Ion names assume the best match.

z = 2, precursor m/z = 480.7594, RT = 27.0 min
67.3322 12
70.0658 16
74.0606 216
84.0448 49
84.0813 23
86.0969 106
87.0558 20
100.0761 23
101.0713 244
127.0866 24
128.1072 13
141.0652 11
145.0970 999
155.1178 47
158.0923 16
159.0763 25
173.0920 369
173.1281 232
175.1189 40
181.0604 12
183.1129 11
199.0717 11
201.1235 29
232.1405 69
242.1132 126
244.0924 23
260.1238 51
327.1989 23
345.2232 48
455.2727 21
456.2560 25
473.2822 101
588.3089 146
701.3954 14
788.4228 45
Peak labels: y1 +R at 175.1189, y2 +G at 232.1405, y3 +L at 345.2232, y4 +Q at 473.2822, y5 +D at 588.3089, y6 +I at 701.3954, y7 +S at 788.4228, b2 +TA at 173.0920, b3 +S at 260.1238, y1-NH3 at 158.0923, y4-H2O at 455.2727, y4-NH3 at 456.2560, b3-H2O at 242.1132, a1 at 74.0606, a2 at 145.0970, internal AS-H2O at 141.0652, internal AS at 159.0763, internal SI-CO at 173.1281, internal SI-H2O at 183.1129, internal SI at 201.1235, internal DQ at 244.0924, Q-NH3 immonium at 84.0448, L/I immonium at 86.0969, Q immonium at 101.0713
Likeliest peptide: TASIDQLGR (confidence 0.99)
Modified residues: none; Molecular formula: C39H69N13O15; Calculated mass: 959.5036 Da; Mass error: +0.7 ppm; Share of listed intensity explained: 93%; Bond coverage: 7 of 8; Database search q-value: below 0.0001; Protein: Chaperonin GroEL (groL, A0A0B6APH8); Organism: Priestia megaterium; Order not shown by the fragments: T1-A2

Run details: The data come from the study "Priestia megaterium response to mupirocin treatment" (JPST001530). Biological source: Priestia megaterium NBRC 15308 = ATCC 14581. Experimental condition: strain: NBRC 15308 (ATCC 14581). Enzyme used for proteolysis: trypsin. The instrument was Q Exactive.